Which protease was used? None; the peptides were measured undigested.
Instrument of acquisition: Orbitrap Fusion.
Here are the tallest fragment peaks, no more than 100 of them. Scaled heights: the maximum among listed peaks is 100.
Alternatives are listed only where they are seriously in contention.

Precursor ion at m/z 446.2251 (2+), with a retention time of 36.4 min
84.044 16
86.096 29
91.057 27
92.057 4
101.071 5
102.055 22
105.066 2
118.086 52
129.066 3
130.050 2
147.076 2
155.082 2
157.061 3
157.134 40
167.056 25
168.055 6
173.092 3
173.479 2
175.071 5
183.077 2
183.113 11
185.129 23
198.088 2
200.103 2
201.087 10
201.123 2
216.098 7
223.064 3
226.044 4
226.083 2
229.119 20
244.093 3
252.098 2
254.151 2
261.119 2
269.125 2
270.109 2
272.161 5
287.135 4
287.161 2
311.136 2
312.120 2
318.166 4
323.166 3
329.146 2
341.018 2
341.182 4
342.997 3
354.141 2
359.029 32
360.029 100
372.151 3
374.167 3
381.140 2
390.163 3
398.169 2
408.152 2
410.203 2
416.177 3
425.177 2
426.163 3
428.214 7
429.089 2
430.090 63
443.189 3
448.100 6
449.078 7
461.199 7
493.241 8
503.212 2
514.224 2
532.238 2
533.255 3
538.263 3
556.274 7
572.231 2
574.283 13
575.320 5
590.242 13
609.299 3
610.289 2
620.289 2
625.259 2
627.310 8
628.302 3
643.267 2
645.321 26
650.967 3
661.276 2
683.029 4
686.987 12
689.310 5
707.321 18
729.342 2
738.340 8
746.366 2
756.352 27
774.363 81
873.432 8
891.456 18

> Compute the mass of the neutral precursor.
That works out to 890.436 Da: (m/z − 1.00728) × 2.

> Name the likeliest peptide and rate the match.
ALSSSQAEV (99%)

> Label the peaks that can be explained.
84.044 (Imm-E-H2O); 86.096 (Imm-L/I); 101.071 (Imm-Q); 102.055 (Imm-E); 118.086 (y1); 147.076 (internal SS-CO); 157.061 (internal SS-H2O); 157.134 (a2); 173.092 (internal AE-CO); 175.071 (internal SS); 183.077 (internal AE-H2O); 183.113 (internal LS-H2O); 185.129 (b2); 198.088 (internal SQ-H2O); 200.103 (internal QA); 201.087 (internal AE); 201.123 (internal LS); 216.098 (internal SQ); 229.119 (y2-H2O); 254.151 (b3-H2O); 269.125 (internal SQA-H2O); 272.161 (b3); 287.135 (internal SQA); 311.136 (internal QAE-H2O); 318.166 (y3); 329.146 (internal QAE); 341.182 (b4-H2O); 374.167 (internal SSQA); 390.163 (internal SSSQ); 416.177 (internal SQAE); 428.214 (b5-H2O); 533.255 (y5); 556.274 (b6-H2O); 574.283 (b6); 620.289 (y6); 627.310 (b7-H2O); 645.321 (b7); 689.310 (y7-H2O); 707.321 (y7); 746.366 (a8); 756.352 (b8-H2O); 774.363 (b8)

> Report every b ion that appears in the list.
b2, b3, b6, b7 and b8.